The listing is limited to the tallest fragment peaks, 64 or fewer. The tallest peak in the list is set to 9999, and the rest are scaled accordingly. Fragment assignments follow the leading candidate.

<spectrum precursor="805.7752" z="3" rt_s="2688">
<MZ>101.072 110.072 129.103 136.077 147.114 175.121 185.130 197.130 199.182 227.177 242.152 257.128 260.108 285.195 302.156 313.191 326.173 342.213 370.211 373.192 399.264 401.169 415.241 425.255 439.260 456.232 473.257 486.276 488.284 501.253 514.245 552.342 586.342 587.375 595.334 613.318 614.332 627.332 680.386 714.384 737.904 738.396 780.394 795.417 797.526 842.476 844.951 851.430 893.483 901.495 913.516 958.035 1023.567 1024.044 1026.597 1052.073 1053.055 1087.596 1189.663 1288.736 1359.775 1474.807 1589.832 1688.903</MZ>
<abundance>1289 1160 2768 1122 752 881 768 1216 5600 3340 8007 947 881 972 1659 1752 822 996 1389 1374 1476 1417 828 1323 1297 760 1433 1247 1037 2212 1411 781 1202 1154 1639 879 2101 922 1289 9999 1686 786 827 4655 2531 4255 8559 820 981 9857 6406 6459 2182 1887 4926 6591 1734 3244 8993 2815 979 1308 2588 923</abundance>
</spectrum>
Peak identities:
175.12 y1+ +R
488.28 y4+ +IAE
714.38 y6+ +PE
842.48 y7+ +K
913.52 y8+ +A
1026.60 y9+ +L
1189.66 y10+ +Y
595.33 y10++
1288.74 y11+ +V
1359.78 y12+ +A
680.39 y12++
1474.81 y13+ +D
737.90 y13++
1589.83 y14+ +D
795.42 y14++
1688.90 y15+ +V
844.95 y15++
901.50 y16++ +L
958.04 y17++ +L
1023.57 y18++ +M
1052.07 y19++ +G
1087.60 y20++ +A
242.15 b3+ +GAL
313.19 b4+ +A
370.21 b5+ +G
501.25 b6+ +M
614.33 b7+ +L
586.34 y10-H2O++
101.07 a2+
285.20 a4+
473.26 a6+
185.13 internal AL
199.18 internal LL-CO
227.18 internal LL
260.11 internal AGM
302.16 internal GML
373.19 internal LAGM
401.17 internal VDDA
415.24 internal GMLL
136.08 immonium Y
Match: GALAGMLLVDDAVYLAKPEIAER
P(correct): 0.99
Elemental formula: C108H179N27O33S
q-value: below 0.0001
Protein match: Peroxiredoxin (C3Y92_03355, A0A4P6HKD5)
Observed mass: 2414.304 Da

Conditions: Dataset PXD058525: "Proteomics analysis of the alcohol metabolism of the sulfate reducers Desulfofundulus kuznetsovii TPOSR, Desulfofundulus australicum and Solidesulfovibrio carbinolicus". Sample conditions: material: cells; genotype: wild type; treatment: electron donor: ethanol; dose: 20 mM; medium: sulfate basal medium with cobalt and vitamin B12; time: mid-exponential phase. Proteolytic enzyme: trypsin. The instrument was Orbitrap Exploris 480, and the fragmentation method was HCD.